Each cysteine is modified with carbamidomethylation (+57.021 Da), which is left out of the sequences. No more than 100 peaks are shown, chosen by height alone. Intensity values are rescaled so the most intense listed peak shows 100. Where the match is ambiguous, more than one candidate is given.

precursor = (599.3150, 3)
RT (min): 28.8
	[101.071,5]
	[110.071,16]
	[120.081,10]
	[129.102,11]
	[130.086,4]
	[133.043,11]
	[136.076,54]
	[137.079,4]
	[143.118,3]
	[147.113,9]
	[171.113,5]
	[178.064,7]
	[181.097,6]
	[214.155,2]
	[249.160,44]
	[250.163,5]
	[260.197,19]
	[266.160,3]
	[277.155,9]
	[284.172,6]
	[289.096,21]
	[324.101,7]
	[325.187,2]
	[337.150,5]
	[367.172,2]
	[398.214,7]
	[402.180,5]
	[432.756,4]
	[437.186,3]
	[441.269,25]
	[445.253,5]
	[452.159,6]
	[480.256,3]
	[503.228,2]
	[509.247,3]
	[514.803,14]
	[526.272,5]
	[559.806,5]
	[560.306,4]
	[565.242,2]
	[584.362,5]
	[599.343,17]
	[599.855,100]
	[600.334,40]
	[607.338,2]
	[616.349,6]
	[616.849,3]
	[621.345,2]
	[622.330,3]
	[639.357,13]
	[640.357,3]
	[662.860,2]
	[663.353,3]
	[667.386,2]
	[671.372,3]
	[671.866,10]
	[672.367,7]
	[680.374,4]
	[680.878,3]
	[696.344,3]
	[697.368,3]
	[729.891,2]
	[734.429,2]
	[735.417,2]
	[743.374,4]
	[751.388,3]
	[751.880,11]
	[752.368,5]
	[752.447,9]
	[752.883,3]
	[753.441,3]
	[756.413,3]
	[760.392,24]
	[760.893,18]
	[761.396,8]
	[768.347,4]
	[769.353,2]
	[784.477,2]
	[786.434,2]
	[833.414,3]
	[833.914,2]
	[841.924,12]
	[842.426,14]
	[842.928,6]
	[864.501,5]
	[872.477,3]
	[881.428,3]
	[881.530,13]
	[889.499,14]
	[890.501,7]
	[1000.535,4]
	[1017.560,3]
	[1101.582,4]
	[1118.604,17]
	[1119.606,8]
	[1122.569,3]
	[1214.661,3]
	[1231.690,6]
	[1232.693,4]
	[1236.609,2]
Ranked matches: {"IYCQITQHLLQNHK": 0.99}
Error: +1.8 ppm | Share of listed intensity explained: 60% | Backbone bonds with an ion: 13 of 13 | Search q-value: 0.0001 | Protein: cGMP-inhibited 3',5'-cyclic phosphodiesterase 3A (PDE3A, Q14432) | Species: Homo sapiens | Residues whose order the peaks leave open: none
Ions assigned:
mz,ion
147.113,y1 +K
284.172,y2 +H
398.214,y3 +N
526.272,y4 +Q
639.357,y5 +L
752.447,y6 +L
889.499,y7 +H
445.253,y7 2+
1017.560,y8 +Q
1118.604,y9 +T
559.806,y9 2+
1231.690,y10 +I
616.349,y10 2+
680.374,y11 2+ +Q
760.392,y12 2+ +C
841.924,y13 2+ +Y
277.155,b2 +IY
437.186,b3 +C
565.242,b4 +Q
129.102,y1-H2O
130.086,y1-NH3
266.160,y2-H2O
509.247,y4-NH3
622.330,y5-NH3
735.417,y6-NH3
872.477,y7-NH3
1000.535,y8-NH3
1101.582,y9-NH3
1214.661,y10-NH3
607.338,y10-H2O 2+
671.372,y11-H2O 2+
671.866,y11-NH3 2+
751.388,y12-H2O 2+
751.880,y12-NH3 2+
833.414,y13-NH3 2+
249.160,a2
289.096,int CQ
324.101,int YC
367.172,int TQH
402.180,int CQI
452.159,int YCQ
480.256,int ITQH
503.228,int CQIT
101.071,Imm-Q
110.071,Imm-H
133.043,Imm-C(cam)
136.076,Imm-Y
137.079,Imm-Y M+1
250.163,a2 M+1
560.306,y9 2+ M+1
616.849,y10 2+ M+1
640.357,y5 M+1
672.367,y11-NH3 2+ M+1
680.878,y11 2+ M+1
760.893,y12 2+ M+1
761.396,y12 2+ M+2
833.914,y13-NH3 2+ M+1
842.426,y13 2+ M+1
842.928,y13 2+ M+2
890.501,y7 M+1
1119.606,y9 M+1
1232.693,y10 M+1

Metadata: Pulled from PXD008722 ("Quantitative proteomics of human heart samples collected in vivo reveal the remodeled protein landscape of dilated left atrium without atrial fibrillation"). The biological source of the sample is Homo sapiens. Sample details: material: right atrium biopsy; clinical group: mitral valve regurgitation; fraction: 6. Proteolysis: trypsin. Instrument: Q Exactive (fragmentation by HCD).